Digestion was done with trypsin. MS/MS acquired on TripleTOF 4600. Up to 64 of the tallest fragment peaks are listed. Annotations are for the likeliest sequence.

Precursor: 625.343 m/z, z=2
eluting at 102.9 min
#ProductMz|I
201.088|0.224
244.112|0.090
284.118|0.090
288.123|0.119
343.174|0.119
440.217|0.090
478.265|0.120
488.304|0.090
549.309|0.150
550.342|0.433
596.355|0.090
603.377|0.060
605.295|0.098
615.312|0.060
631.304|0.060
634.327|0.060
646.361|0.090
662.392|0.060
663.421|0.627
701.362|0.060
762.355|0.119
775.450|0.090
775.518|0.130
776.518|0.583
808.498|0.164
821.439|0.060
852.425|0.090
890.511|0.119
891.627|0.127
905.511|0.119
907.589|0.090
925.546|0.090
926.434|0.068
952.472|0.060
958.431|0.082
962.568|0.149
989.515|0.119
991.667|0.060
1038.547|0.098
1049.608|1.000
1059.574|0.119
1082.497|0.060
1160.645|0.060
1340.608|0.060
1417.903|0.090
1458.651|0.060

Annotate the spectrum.
m/z 1049.608: y9
m/z 663.421: y5
m/z 776.518: y6
m/z 550.342: y4
m/z 201.088: b2
m/z 962.568: y8
m/z 288.123: b3
m/z 1160.645: y10-18

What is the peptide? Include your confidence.
AESGEIIYVLR
Match confidence: confident, 99%
Competing matches: none